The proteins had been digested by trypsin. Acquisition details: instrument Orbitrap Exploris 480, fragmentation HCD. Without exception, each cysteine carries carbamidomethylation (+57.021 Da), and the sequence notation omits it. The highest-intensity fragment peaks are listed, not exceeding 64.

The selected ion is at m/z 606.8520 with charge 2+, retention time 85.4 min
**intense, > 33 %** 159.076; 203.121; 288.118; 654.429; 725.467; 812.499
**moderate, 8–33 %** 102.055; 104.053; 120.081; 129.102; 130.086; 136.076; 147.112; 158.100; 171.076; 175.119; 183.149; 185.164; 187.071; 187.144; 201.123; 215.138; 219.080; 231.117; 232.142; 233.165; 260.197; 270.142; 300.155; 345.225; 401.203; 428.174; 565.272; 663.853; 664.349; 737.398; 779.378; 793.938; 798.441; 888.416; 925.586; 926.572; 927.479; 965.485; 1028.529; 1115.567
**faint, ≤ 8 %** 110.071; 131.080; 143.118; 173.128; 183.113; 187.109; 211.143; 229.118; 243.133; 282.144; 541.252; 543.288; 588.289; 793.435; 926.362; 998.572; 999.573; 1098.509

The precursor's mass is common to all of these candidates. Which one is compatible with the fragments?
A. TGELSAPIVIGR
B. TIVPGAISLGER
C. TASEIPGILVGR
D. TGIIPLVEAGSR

A
Matched b and y ions by option: 10 for A, 3 for B, 2 for C and 2 for D.

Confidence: 0.99
Peaks accounted for: 102.06 = imm(E), 131.08 = a2, 159.08 = b2, 173.13 = LS-28 internal, 175.12 = y1, 183.11 = LS-18 internal, 183.15 = PI-28 internal, 187.07 = GE internal, 201.12 = LS internal, 211.14 = PI internal, 215.14 = EL-28 internal, 232.14 = y2, 243.13 = EL internal, 282.14 = GEL-18 internal, 288.12 = b3, 300.16 = GEL internal, 345.23 = y3, 401.20 = b4, 654.43 = y6, 725.47 = y7, 812.50 = y8, 925.59 = y9
Likely interfering peptide: VSTEEYFVLK (2+), giving 147.11 = y1, 187.11 = b2, 260.20 = y2, 798.44 = y6, 927.48 = y7, 1028.53 = y8, 1115.57 = y9